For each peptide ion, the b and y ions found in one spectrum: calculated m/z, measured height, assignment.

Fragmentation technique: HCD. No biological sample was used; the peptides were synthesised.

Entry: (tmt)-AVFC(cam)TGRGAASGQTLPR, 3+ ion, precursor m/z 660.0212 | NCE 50
175.119; 59 y1
193.132; 1 y3++
272.172; 47 y2
301.207; 94 b1
385.256; 12 y3
400.276; 100 b2
486.303; 8 y4
511.276; 4 b7++
539.787; 2 b8++
547.344; 49 b3
557.310; 1 y11++
575.305; 8 b9++
610.824; 5 b10++
614.362; 3 y5
636.344; 2 y13++
654.340; 6 b11++
671.383; 9 y6
682.851; 6 b12++
707.375; 20 b4
746.880; 4 b13++
758.416; 16 y7
808.422; 8 b5
829.453; 10 y8
839.428; 3 y16++
865.444; 8 b6
900.490; 6 y9
957.511; 19 y10
1364.694; 4 b12

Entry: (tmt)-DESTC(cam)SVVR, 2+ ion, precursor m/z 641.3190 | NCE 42
175.119; 100 y1
274.187; 5 y2
345.197; 35 b1
373.256; 6 y3
460.288; 8 y4
474.240; 18 b2
561.272; 20 b3
620.318; 9 y5
662.319; 22 b4
721.366; 7 y6
808.398; 26 y7
822.350; 22 b5
909.382; 44 b6
937.441; 38 y8
1008.451; 14 b7
1107.519; 12 b8

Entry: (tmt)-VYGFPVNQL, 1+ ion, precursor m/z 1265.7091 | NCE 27
329.239; 15 b1
374.203; 4 y3
492.302; 19 b2
549.323; 18 b3
570.325; 38 y5
696.392; 100 b4
717.393; 7 y6
774.414; 2 y7
793.445; 5 b5
892.513; 25 b6
937.478; 10 y8
1006.556; 18 b7
1134.615; 21 b8

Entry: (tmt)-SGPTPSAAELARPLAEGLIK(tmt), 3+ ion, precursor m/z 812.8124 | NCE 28
317.202; 41 b1
374.224; 30 b2
376.276; 61 y1
489.360; 16 y2
535.345; 14 y8++
572.324; 26 b4
648.914; 6 y10++
659.465; 35 y4
684.378; 100 b12++
705.456; 95 y11++
769.977; 6 y12++
788.508; 12 y5
789.446; 25 b14++
805.496; 8 y13++
824.965; 9 b15++
827.446; 5 b7
841.014; 8 y14++
859.545; 9 y6
889.486; 37 b16++
898.483; 6 b8
917.997; 7 b17++
933.057; 39 y16++
974.539; 15 b18++
983.580; 5 y17++
1027.526; 29 b9
1031.081; 29 b19++
1032.107; 23 y18++
1060.617; 43 y19++
1069.682; 43 y8

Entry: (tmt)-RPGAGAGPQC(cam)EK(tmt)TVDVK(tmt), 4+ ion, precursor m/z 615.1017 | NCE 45
193.639; 5 b1++
270.676; 3 b3++
334.706; 12 b5++
370.224; 6 b6++
376.276; 67 y1
386.271; 37 b1
398.735; 31 b7++
447.261; 18 b8++
475.344; 100 y2
511.291; 24 b9++
556.640; 10 b12+++
574.376; 17 y6++
590.371; 53 y3
638.897; 8 y7++
655.827; 14 b11++
661.688; 14 b15+++
668.404; 11 b5
689.440; 33 y4
718.913; 20 y8++
739.441; 16 b6
782.942; 8 y9++
790.487; 32 y5
796.463; 34 b7
834.456; 5 b12++
884.980; 4 b13++
893.515; 4 b8
934.514; 4 b14++
992.028; 16 b15++
1021.574; 9 b9
1310.647; 15 b11

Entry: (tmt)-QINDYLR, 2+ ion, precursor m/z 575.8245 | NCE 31
175.119; 36 y1
288.203; 2 y2
358.229; 17 b1
451.266; 73 y3
471.313; 8 b2
566.293; 2 y4
585.356; 7 b3
680.336; 6 y5
700.383; 100 b4
793.420; 12 y6
863.446; 34 b5
976.530; 19 b6

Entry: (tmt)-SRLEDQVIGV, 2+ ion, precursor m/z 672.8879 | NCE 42
118.086; 3 y1
175.108; 6 y2
288.192; 1 y3
317.202; 1 b1
415.732; 100 b5++
473.303; 2 b2
479.761; 55 b6++
529.296; 12 b7++
585.838; 3 b8++
614.348; 1 b9++
715.430; 2 b4
830.457; 24 b5
958.516; 19 b6
1057.584; 4 b7

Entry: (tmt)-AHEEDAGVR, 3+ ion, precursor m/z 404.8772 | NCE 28
175.119; 36 y1
219.637; 55 b2++
259.140; 4 y5++
274.187; 6 y2
284.158; 78 b3++
301.207; 20 b1
331.209; 43 y3
348.679; 67 b4++
402.246; 60 y4
406.193; 81 b5++
438.266; 100 b2
441.711; 10 b6++
456.712; 9 y8++
470.222; 18 b7++
517.273; 73 y5
567.309; 9 b3
646.315; 52 y6
775.358; 19 y7

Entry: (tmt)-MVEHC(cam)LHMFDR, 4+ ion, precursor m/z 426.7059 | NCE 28
175.119; 33 y1
284.631; 11 y4++
290.146; 17 y2
353.160; 19 y5++
361.211; 39 b1
363.694; 22 b4++
372.501; 29 y8+++
379.523; 22 b7+++
409.703; 6 y6++
423.203; 2 b8+++
437.214; 100 y3
443.709; 43 b5++
448.538; 1 y10+++
460.279; 50 b2
489.718; 31 y7++
500.251; 18 b6++
510.568; 4 b10+++
558.247; 37 y8++
568.255; 62 y4
568.781; 26 b7++
589.322; 39 b3
622.769; 4 y9++
634.301; 1 b8++
672.303; 3 y10++
705.314; 14 y5
726.381; 6 b4
818.398; 7 y6
886.411; 4 b5
978.428; 7 y7
999.495; 8 b6